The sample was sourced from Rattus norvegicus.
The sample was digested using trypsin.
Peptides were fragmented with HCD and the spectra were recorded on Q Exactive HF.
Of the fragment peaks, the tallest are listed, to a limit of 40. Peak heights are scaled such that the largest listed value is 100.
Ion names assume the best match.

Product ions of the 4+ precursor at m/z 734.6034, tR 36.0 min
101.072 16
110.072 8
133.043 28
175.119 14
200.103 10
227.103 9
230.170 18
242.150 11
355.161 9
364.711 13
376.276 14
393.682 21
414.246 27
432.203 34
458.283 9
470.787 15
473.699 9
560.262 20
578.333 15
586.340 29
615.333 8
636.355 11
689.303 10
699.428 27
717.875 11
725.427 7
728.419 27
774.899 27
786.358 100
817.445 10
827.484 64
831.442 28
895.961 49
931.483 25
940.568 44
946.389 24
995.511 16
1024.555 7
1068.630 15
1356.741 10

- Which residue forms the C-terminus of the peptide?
  Arginine (R).

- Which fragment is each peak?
  175.12 → y1 +R
432.20 → y3 +PC[Carbamidomethyl]
560.26 → y4 +Q
689.30 → y5 +E
786.36 → y6 +P
393.68 → y6 2+
946.39 → y7 +C[Carbamidomethyl]
473.70 → y7 2+
458.28 → b2 +[TMT6plex]-VE
586.34 → b3 +Q
699.43 → b4 +L
717.88 → b11 2+
774.90 → b12 2+ +N
831.44 → b13 2+ +L
895.96 → b14 2+ +E
931.48 → b15 2+ +A
995.51 → b16 2+ +Q
200.10 → int AQ
227.10 → int PE
242.15 → int QL
355.16 → int PEQ
101.07 → Q immonium
110.07 → H immonium
133.04 → C(cam) immonium
230.17 → intact tag

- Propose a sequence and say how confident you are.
  [TMT6plex]-VEQLPSGLEHDNLEAQC[Carbamidomethyl]PEQPC[Carbamidomethyl]R, probability 0.99